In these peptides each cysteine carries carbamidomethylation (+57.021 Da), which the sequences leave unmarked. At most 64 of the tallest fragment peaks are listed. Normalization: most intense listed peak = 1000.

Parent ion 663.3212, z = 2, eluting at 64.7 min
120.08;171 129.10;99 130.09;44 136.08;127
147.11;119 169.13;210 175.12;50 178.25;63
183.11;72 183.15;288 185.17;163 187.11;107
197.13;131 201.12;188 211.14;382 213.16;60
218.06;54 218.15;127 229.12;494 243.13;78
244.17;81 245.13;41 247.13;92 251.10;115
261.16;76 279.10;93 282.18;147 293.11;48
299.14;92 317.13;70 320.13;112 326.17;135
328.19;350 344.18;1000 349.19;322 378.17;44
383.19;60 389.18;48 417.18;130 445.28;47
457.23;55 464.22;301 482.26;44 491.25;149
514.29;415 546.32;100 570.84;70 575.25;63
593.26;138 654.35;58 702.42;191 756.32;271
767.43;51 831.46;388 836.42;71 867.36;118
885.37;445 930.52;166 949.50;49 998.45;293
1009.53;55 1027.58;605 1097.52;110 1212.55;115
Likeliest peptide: IDVIEYEDMAK (99%)
Formula: C58H92N12O21S
Precursor error: +4.4 ppm
Backbone bonds with an ion: 10 of 10
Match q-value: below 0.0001
Observed mass: 1324.628 Da
Residues whose order the peaks leave open: none
Matched peaks: y1+ at 147.11 | y2+ at 218.15 | y3+ at 349.19 | y4+ at 464.22 | y5+ at 593.26 | y6+ at 756.32 | y7+ at 885.37 | y8+ at 998.45 | y9+ at 1097.52 | y10+ at 1212.55 | b2+ at 229.12 | b3+ at 328.19 | y1-H2O+ at 129.10 | y1-NH3+ at 130.09 | y5-H2O+ at 575.25 | y7-H2O+ at 867.36 | a2+ at 201.12 | DVIE internal at 457.23 | Imm-Y at 136.08
Probable second peptide in the scan: VSLPVEGVTALNK, 2+, precursor 663.88. Ions: b2+ at 187.11 | y2+ at 261.16 | y4+ at 445.28 | y5+ at 546.32 | y7+ at 702.42 | y8+ at 831.46 | y9+ at 930.52 | y10+ at 1027.58

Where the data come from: Material from Moorella thermoacetica ATCC 39073 was analysed. Sample details: strain: ATCC 39073. The enzyme used for digestion was trypsin. Spectra were acquired by HCD fragmentation; the instrument was Orbitrap Fusion Lumos.